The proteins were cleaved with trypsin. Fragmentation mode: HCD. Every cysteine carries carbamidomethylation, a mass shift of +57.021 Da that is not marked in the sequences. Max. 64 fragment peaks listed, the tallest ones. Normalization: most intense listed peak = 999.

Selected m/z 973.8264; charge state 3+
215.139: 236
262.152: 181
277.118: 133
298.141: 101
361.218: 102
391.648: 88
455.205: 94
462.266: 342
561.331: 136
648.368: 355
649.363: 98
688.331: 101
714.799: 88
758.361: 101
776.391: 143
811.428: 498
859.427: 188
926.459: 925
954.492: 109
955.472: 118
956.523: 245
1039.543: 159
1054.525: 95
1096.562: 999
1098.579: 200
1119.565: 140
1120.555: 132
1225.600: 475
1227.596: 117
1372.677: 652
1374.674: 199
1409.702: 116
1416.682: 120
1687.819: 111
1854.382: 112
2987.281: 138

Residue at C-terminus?
It is arginine (R).

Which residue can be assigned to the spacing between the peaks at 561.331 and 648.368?
The separation is 87.037, consistent with serine (S) at residue mass 87.032.

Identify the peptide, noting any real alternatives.
TLSSSTQATIEIDSLFEGIDYSVTVSR
Match probability: 99%

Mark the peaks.
y10 at 1096.562 | y8 at 926.459 | y12 at 1372.677 | y7 at 811.428 | y11 at 1225.600 | y6 at 648.368 | y4 at 462.266 | b2 at 215.139 | b9-H2O at 859.427 | y2 at 262.152 | y9 at 1039.543 | b11 at 1119.565 | y5 at 561.331 | internal FE at 277.118 | b14-H2O at 1416.682 | y26^2 at 1409.702 | y15 at 1687.819 | y3 at 361.218 | b8-H2O at 758.361

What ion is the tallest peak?
Identity of m/z 1096.562: y10 - the last 10 residues (GIDYSVTVSR), charge 1+.

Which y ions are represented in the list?
y2, y3, y4, y5, y6, y7, y8, y9, y10, y11, y12, y15 and y26.

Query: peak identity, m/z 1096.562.
m/z 1096.562 corresponds to y10, i.e. the last 10 residues (GIDYSVTVSR), charge 1+.